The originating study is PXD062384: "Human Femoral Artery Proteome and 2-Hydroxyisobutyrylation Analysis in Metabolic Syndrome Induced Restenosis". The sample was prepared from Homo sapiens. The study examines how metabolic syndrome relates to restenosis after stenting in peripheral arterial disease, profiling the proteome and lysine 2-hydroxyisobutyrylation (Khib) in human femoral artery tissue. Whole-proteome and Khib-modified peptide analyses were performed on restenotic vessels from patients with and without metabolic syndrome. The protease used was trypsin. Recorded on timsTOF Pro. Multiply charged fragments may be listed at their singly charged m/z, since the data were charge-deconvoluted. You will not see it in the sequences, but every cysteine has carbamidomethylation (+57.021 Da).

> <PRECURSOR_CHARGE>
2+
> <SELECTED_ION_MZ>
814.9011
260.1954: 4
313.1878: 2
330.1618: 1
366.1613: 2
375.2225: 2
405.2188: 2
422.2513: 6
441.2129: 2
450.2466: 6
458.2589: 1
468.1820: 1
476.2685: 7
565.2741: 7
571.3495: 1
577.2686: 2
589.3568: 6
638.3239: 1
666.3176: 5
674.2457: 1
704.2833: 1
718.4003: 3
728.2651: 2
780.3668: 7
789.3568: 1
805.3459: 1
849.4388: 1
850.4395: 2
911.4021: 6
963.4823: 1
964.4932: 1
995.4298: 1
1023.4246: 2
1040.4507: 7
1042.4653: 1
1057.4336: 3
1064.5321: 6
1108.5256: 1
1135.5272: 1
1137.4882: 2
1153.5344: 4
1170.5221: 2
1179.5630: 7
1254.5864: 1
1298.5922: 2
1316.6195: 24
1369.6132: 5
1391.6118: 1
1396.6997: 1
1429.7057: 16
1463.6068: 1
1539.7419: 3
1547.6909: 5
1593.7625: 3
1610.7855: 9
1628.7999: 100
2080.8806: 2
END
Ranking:
1. AQLHDTNMELTDLK, probability 99%
Monoisotopic mass: 1627.7876 Da
Share of listed intensity explained: 84%
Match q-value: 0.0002
Observed mass: 1627.788 Da
Residues the ladder does not order: A1-Q2, L13-K14
Matched peaks: 260.1954 [y2], 313.1878 [b3], 375.2225 [y3], 422.2513 [a4], 450.2466 [b4], 458.2589 [y4-H2O], 468.1820 [int. HDTN], 476.2685 [y4], 565.2741 [b5], 571.3495 [y5-H2O], 577.2686 [b10++], 589.3568 [y5], 638.3239 [a6], 666.3176 [b6], 718.4003 [y6], 780.3668 [b7], 849.4388 [y7], 911.4021 [b8], 963.4823 [y8], 964.4932 [y8 isotope], 1023.4246 [b9-NH3], 1040.4507 [b9], 1064.5321 [y9], 1135.5272 [b10-H2O], 1153.5344 [b10], 1179.5630 [y10], 1254.5864 [b11], 1298.5922 [y11-H2O], 1316.6195 [y11], 1369.6132 [b12], 1429.7057 [y12], 1539.7419 [y13-H2O], 1628.7999 [parent]